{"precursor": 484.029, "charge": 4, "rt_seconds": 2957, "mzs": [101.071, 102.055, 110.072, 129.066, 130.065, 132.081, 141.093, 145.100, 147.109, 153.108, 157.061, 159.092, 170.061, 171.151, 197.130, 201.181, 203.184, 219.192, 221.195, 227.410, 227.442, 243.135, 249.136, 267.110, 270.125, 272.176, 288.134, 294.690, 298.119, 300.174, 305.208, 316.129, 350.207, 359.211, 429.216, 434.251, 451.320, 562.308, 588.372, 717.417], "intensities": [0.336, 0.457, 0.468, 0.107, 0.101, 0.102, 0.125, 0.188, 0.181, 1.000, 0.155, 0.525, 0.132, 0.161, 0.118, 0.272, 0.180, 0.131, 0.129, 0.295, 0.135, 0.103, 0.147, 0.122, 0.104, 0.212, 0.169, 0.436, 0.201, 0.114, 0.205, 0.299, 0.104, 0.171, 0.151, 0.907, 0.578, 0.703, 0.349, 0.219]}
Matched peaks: 101.071 [immonium Q], 102.055 [immonium E], 110.072 [immonium H], 159.092 [immonium W], 288.134 [int(EW-CO)], 294.690 [y2++], 298.119 [int(EW-H2O)], 305.208 [whole tag], 316.129 [int(EW)], 350.207 [y3-H2O++], 359.211 [y3++], 434.251 [b1+], 451.320 [y1+], 562.308 [b2+], 588.372 [y2+], 717.417 [y3+]
Assignment: [iTRAQ8plex]-EQIEWLIEHK[iTRAQ8plex] [fairly high]
Modified residues: an iTRAQ 8-plex tag on the N-terminus and an iTRAQ 8-plex tag on K10
Chemical formula: C75[13C]14H141N21[15N]2O24
Theoretical neutral mass: 1932.0930 Da
Share of listed intensity explained: 58%
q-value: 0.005
Protein match: Cullin-5 (CUL5, A0A452FUS4)
Location: 755-764

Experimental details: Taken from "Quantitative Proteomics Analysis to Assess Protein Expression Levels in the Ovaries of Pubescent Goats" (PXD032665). The sample was sourced from Capra hircus. The sample was digested using trypsin. Acquisition instrument: Q Exactive HF.